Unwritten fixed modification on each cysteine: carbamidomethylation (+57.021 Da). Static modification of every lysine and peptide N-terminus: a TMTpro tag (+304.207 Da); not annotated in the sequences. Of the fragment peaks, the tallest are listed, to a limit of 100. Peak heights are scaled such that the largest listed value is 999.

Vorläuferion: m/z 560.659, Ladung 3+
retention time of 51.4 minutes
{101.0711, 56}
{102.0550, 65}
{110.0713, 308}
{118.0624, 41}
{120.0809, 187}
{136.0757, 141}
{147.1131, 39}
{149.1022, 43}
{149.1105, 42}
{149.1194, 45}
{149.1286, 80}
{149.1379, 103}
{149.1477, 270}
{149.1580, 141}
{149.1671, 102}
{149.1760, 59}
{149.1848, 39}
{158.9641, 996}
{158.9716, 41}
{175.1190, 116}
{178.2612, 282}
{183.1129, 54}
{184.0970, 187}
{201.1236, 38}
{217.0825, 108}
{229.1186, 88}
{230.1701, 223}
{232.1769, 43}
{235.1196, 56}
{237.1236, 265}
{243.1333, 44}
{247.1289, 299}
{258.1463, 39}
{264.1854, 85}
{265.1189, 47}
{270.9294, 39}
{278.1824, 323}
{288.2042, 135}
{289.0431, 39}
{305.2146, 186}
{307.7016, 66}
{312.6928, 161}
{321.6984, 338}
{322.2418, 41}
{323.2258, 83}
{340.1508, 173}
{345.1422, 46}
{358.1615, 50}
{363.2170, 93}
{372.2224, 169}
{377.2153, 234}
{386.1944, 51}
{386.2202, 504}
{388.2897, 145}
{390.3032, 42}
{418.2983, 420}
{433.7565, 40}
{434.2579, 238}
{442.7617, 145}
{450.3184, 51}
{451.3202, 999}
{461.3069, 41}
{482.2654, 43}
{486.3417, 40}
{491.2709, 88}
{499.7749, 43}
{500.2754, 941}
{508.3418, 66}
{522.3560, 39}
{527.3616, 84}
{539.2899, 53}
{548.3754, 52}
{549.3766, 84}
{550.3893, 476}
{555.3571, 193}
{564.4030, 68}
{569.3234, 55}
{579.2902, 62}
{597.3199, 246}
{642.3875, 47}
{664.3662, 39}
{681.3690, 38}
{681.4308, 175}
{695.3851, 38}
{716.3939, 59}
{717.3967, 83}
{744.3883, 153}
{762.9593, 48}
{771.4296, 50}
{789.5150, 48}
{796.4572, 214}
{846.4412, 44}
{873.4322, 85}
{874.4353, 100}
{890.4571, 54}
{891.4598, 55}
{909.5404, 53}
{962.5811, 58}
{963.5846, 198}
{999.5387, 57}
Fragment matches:
m/z 102.0550: immonium E
m/z 110.0713: immonium H
m/z 201.1236: int. LD-CO
m/z 217.0825: int. SE
m/z 229.1186: int. LD
m/z 243.1333: int. EL
m/z 278.1824: b_2++
m/z 305.2146: intact tag
m/z 312.6928: b_3-H2O++
m/z 321.6984: b_3++
m/z 340.1508: int. ELD-H2O
m/z 358.1615: int. ELD
m/z 377.2153: b_4-H2O++
m/z 386.2202: b_4++
m/z 390.3032: a_1
m/z 418.2983: b_1
m/z 433.7565: b_5-H2O++
m/z 442.7617: b_5++
m/z 451.3202: y_1
m/z 491.2709: b_6-H2O++
m/z 500.2754: b_6++
m/z 527.3616: a_2
m/z 550.3893: y_2
m/z 555.3571: b_2
m/z 642.3875: b_3
m/z 681.4308: y_3
m/z 771.4296: b_4
m/z 796.4572: y_4
m/z 909.5404: y_5
m/z 999.5387: b_6
Match: LHSELDMVK - 99%
Calculated monoisotopic mass: 1678.9573 Da
Backbone bonds with an ion: 8 of 8
From protein: TOM1-like protein 1 (Tom1l1, Q923U0)

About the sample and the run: The sample was taken from Mus musculus. Sample details: material: heart. Cleavage enzyme: trypsin. These are HCD spectra acquired on Orbitrap Fusion Lumos.